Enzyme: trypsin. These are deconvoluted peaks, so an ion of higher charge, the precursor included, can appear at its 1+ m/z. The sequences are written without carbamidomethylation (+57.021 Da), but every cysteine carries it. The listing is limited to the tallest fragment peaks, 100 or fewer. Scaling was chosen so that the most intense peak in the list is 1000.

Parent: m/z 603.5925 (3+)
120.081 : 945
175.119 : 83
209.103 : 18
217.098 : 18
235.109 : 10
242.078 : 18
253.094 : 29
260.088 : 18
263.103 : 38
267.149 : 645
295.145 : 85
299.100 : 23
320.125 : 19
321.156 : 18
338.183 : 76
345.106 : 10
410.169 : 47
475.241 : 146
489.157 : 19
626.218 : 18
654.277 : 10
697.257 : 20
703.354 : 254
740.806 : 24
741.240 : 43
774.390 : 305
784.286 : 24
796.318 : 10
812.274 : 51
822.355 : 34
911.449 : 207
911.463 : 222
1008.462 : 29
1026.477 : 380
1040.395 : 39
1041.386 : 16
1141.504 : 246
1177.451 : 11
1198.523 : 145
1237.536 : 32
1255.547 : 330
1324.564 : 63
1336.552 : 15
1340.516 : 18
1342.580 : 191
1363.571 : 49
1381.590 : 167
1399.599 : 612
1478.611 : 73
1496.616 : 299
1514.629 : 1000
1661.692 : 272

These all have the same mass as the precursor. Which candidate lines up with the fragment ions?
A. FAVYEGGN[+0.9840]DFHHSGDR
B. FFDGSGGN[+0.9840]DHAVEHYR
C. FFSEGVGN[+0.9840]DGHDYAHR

FFDGSGGN[+0.9840]DHAVEHYR, labeled B.

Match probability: 98%
Assignments: y1+ (175.12) | y2+ (338.18) | y3+ (475.24) | y5+ (703.35) | y6+ (774.39) | y7+ (911.45) | y8+ (1026.48) | y9+ (1141.50) | y10+ (1198.52) | y11+ (1255.55) | y12+ (1342.58) | y13+ (1399.60) | y14+ (1514.63) | y15+ (1661.69) | b2+ (295.15) | b3+ (410.17) | y2-NH3+ (321.16) | y8-H2O+ (1008.46) | y11-H2O+ (1237.54) | y12-H2O+ (1324.56) | y13-H2O+ (1381.59) | y14-H2O+ (1496.62) | a2+ (267.15) | internal HA (209.10) | internal FD-CO (235.11) | internal DGS-H2O (242.08) | internal DH (253.09) | internal DGS (260.09) | internal FD (263.10) | internal FDG (320.13) | internal GGN[+0.9840]D (345.11) | immonium F (120.08)